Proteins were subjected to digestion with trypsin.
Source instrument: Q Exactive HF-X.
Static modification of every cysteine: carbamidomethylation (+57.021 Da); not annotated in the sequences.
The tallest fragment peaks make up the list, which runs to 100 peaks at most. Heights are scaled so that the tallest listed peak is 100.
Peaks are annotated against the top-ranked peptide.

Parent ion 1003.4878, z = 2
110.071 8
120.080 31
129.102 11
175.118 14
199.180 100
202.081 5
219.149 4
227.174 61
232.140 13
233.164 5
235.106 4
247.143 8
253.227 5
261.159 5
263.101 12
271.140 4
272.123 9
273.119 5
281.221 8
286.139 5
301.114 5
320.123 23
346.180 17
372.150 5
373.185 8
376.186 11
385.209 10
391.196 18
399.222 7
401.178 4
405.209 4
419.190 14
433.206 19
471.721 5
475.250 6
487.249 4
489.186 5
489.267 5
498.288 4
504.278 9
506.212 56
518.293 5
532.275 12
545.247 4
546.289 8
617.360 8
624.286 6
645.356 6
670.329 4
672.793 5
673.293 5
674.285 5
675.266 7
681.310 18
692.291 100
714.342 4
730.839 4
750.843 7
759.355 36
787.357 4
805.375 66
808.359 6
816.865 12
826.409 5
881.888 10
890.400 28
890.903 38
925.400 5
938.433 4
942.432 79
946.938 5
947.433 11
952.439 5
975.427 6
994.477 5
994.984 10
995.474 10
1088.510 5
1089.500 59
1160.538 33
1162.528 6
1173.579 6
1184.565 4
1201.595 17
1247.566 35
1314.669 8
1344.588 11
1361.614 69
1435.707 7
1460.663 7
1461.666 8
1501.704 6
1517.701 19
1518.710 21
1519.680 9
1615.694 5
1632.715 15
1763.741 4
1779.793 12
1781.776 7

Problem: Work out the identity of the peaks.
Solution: y(1) = 175.12 | y(2) = 232.14 | y(3) = 346.18 | y(4) = 506.21 | y(5) = 692.29 | y(6) = 805.38 | y(7) = 942.43 | y(8) = 1089.50 | y(8)²⁺ = 545.25 | y(9) = 1160.54 | y(10) = 1247.57 | y(10)²⁺ = 624.29 | y(11) = 1361.61 | y(11)²⁺ = 681.31 | y(12) = 1460.66 | y(12)²⁺ = 730.84 | y(13) = 1517.70 | y(13)²⁺ = 759.36 | y(14) = 1632.72 | y(14)²⁺ = 816.87 | y(15) = 1779.79 | y(15)²⁺ = 890.40 | y(16)²⁺ = 946.94 | b(2) = 227.17 | b(4) = 489.27 | b(5) = 546.29 | b(6) = 645.36 | b(11) = 1201.60 | b(12) = 1314.67 | y(4)-NH3 = 489.19 | y(5)-NH3 = 675.27 | y(7)-NH3 = 925.40 | y(11)-NH3 = 1344.59 | y(11)-NH3²⁺ = 672.79 | y(13)-NH3²⁺ = 750.84 | y(14)-NH3 = 1615.69 | y(14)-NH3²⁺ = 808.36 | y(15)-NH3²⁺ = 881.89 | y(16)-NH3²⁺ = 938.43 | b(11)-NH3 = 1184.57 | a(2) = 199.18 | a(5) = 518.29 | a(6) = 617.36 | precursor-H2O²⁺ = 994.48 | internal-NS = 202.08 | internal-IF-CO = 233.16 | internal-FD-CO = 235.11 | internal-IF = 261.16 | internal-FD = 263.10 | internal-GVN = 271.14 | internal-DGV = 272.12 | internal-NSA = 273.12 | internal-FDG = 320.12 | internal-IFD = 376.19 | internal-FDGV = 419.19 | internal-IFDG = 433.21 | immonium H = 110.07 | immonium F = 120.08 | y(11)-NH3²⁺ isotope = 673.29 | y(15)²⁺ isotope = 890.90 | precursor-H2O²⁺ isotope = 994.98 | y(12) isotope = 1461.67 | y(13) isotope = 1518.71

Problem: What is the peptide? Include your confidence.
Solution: IIFDGVNSAFHLWCNGR
Assignment confidence: 99%